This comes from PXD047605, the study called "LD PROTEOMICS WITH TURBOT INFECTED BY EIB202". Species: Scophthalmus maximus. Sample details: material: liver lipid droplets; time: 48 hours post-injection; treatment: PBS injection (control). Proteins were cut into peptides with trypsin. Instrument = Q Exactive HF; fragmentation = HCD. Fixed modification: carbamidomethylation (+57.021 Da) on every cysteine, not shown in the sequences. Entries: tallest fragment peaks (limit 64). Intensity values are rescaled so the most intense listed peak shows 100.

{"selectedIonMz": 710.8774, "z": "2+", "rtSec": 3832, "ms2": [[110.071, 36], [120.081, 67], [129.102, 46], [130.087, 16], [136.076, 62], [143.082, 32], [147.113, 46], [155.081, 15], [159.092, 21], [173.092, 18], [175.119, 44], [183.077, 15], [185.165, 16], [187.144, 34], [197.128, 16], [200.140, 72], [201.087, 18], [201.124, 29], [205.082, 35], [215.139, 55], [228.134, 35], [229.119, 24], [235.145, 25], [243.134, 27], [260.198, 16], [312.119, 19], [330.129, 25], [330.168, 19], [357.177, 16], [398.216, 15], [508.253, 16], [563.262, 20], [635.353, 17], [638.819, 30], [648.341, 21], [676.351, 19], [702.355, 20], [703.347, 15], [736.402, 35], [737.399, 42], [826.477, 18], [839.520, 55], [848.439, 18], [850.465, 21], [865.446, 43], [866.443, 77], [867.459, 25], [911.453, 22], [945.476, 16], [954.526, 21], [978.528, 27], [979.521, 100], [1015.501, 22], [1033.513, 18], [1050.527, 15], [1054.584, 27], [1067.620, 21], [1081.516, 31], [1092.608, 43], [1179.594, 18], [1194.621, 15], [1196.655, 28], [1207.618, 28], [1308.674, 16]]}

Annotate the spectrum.
175.12 [y_1 +R] | 635.35 [y_5] | 736.40 [y_6 +T] | 865.45 [y_7 +E] | 978.53 [y_8 +L] | 201.09 [b_2 +EA] | 330.13 [b_3 +E] | 183.08 [b_2-H2O] | 312.12 [b_3-H2O] | 173.09 [a_2] | 702.36 [precursor-NH3 2+] | 120.08 [immonium F]

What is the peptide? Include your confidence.
EAELLETFEAIR
Assignment confidence: fairly high, 90%
Alternative assignments: -

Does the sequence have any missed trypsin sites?
No site was missed.

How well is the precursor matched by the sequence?
Computed m/z 710.8696, giving +11.0 ppm error.

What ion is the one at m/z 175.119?
For m/z 175.119, the assignment is y_1: the last residue (R), charge 1+.

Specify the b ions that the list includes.
b2 and b3.